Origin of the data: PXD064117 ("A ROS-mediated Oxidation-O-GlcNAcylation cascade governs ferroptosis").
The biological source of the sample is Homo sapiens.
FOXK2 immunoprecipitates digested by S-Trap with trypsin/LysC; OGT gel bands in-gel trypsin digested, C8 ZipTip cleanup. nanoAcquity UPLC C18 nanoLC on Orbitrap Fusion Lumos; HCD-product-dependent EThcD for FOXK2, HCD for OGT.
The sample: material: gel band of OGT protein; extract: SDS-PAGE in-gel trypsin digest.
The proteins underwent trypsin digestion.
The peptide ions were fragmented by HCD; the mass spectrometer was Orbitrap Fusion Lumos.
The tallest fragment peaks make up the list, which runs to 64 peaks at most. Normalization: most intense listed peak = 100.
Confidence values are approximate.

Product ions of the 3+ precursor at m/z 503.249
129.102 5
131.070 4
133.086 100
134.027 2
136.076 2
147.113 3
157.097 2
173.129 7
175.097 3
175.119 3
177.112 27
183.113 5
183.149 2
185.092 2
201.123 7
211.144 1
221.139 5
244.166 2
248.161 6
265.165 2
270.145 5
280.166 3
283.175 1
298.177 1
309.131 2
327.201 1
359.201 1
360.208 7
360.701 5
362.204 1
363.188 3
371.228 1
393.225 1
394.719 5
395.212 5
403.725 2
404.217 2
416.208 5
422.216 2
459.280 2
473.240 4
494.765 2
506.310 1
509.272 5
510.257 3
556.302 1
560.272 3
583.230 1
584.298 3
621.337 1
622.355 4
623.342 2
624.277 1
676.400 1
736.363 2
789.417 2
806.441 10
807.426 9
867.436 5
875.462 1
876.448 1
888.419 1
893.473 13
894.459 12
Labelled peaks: 175.119: y1, 393.225: y3, 416.208: b4, 506.310: y4, 556.302: a6, 584.298: b6, 621.337: y5, 736.363: y6
Likeliest peptide: RGMAPASTDDLFAR
How sure: strong, 90%
Other contenders: none
Modified residues: none
Theoretical neutral mass: 1506.7249 Da
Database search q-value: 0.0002
Protein match: Signal-induced proliferation-associated protein 1 (SIPA1, Q96FS4)
Location: 13-26
Species: Homo sapiens
Measured neutral mass: 1506.725 Da
Order not shown by the fragments: R1-A4, P5-A6, S7-T8, F12-A13
Looks chimeric with: ISSPLFNTK, charge 2, m/z 503.78; its peaks: 147.113: y1, 201.123: b2, 248.161: y2, 362.204: y3, 509.272: y4, 622.355: y5, 806.441: y7, 893.473: y8